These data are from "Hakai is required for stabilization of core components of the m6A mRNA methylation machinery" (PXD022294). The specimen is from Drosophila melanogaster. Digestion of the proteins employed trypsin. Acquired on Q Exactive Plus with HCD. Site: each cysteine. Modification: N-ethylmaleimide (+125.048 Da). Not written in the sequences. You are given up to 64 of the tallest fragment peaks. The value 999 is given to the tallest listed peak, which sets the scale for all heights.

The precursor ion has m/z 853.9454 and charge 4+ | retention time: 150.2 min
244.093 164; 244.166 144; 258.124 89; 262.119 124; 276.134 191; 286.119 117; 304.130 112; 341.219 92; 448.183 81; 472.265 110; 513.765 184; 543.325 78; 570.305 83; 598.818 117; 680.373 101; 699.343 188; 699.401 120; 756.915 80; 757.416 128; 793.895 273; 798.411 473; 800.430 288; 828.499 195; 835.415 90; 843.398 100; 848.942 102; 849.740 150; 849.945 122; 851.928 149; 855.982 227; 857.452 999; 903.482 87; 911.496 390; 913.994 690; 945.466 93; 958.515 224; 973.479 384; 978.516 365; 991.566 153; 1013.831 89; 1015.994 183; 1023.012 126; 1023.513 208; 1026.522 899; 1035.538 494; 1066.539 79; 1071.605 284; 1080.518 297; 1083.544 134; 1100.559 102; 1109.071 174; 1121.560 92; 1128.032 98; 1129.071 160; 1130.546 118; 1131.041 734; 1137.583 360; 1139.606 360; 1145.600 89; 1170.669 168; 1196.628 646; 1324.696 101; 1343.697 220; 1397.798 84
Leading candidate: GNERLEVIDLGFNEINSDGGLVLVNAMGNKPK
How sure: 99%
Molecular formula: C147H242N42O49S
Calculated monoisotopic mass: 3411.7457 Da
Error: +2.0 ppm
Share of listed intensity explained: 65%
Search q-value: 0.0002
Precursor neutral mass: 3411.752 Da
Stretches of unproven order: G1-L5, G19-L21, V24-M27, G28-K30, P31-K32
Fragment annotation: y2 = 244.166, y5 = 543.325, y9 = 958.515, y10 = 1071.605, y11 = 1170.669, y14 = 1397.798, y14^2 = 699.401, y15^2 = 756.915, y16^2 = 800.430, y17^2 = 857.452, y18^2 = 913.994, y19^2 = 978.516, y20^2 = 1035.538, y21^2 = 1109.071, y22^2 = 1137.583, b5 = 570.305, b6 = 699.343, b7 = 798.411, b8 = 911.496, b9 = 1026.522, b9^2 = 513.765, b10 = 1139.606, b11 = 1196.628, b11^2 = 598.818, b12 = 1343.697, b14^2 = 793.895, y17-17^2 = 848.942, y21-17^2 = 1100.559, y22-17^2 = 1129.071, int. NE = 244.093, int. FN = 262.119, int. GFNE = 448.183, y15^2+i = 757.416